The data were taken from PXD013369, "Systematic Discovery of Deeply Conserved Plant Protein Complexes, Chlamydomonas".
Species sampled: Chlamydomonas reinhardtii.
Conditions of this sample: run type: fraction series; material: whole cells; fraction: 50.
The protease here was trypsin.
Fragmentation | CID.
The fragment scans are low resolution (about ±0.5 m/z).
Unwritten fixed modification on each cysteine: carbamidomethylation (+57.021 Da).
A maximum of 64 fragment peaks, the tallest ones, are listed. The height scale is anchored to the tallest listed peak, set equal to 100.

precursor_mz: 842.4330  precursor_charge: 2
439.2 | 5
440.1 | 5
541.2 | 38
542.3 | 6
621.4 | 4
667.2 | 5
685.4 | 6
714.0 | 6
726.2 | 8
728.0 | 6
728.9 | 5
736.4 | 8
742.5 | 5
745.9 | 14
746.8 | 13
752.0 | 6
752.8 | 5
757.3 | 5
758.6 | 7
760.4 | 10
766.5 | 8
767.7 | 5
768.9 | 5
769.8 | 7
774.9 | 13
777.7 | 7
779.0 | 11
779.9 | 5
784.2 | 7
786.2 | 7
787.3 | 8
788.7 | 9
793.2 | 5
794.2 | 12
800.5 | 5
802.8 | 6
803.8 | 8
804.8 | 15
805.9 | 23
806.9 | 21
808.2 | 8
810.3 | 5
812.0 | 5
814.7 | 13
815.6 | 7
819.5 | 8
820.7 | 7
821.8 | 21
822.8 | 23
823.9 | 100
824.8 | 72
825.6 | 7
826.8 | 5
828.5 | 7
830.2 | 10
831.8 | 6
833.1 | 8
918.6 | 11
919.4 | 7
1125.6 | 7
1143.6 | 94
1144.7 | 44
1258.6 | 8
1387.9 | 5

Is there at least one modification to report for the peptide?
Negative.

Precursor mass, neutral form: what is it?
Multiplying (m/z − 1.00728) by 2 gives a neutral mass of 1682.851 Da.

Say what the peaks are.
541.2 -> b5, 542.3 -> b5 13C, 766.5 -> b7, 794.2 -> y16^2, 918.6 -> y10, 919.4 -> y10 13C, 1125.6 -> y12-H2O, 1143.6 -> y12, 1144.7 -> y12 13C

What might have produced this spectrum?
PAKEDPKPAEAAASSSK, 99%

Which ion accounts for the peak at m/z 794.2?
Ion y16^2 is the peak at m/z 794.2: the last 16 residues (AKEDPKPAEAAASSSK), charge 2+.